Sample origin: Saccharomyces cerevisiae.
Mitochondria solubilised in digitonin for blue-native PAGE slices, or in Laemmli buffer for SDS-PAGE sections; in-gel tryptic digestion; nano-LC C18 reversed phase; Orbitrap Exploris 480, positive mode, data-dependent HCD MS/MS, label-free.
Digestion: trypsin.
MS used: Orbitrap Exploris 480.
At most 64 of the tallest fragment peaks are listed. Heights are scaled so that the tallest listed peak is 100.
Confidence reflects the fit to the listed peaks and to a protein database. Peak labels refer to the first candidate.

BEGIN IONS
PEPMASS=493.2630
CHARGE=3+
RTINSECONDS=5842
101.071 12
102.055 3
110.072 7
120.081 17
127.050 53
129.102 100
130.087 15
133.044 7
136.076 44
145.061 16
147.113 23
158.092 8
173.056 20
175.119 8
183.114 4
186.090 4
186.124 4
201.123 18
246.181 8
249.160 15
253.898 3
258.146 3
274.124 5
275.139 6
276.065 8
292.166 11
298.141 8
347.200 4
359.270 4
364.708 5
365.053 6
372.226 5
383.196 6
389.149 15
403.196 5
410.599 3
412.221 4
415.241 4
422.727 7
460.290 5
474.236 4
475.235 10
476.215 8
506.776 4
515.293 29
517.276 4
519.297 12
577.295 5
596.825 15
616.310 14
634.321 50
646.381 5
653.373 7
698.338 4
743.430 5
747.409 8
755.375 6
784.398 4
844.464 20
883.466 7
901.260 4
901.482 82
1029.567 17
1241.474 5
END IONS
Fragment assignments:
mz,ion
129.102,y1-H2O
130.087,y1-NH3
133.044,immonium C(cam)
136.076,immonium Y
145.061,a2
147.113,y1
173.056,b2
186.124,KG internal
246.181,y2
258.146,a3
274.124,C[+57.0215]L internal
276.065,DC[+57.0215] internal
292.166,YK internal
359.270,y3
383.196,GPID internal
389.149,IDC[+57.0215] internal
422.727,b8²⁺
506.776,y9-NH3²⁺
515.293,y9²⁺
519.297,y4
577.295,b5
596.825,y10²⁺
616.310,b6-H2O
634.321,b6
653.373,y11²⁺
747.409,y6
844.464,b8
883.466,y8-H2O
901.482,y8
1029.567,y9
Top hit: GDLYKGPIDC[+57.0215]LVK, probability 99%
Modified residues: carbamidomethylation on C10; Chemical formula: C66H108N16O20S; Theoretical neutral mass: 1476.7647 Da; Error: +1.7 ppm; Share of listed intensity explained: 68%; Organism: Saccharomyces cerevisiae; Precursor neutral mass: 1476.767 Da; Order not shown by the fragments: G1-D2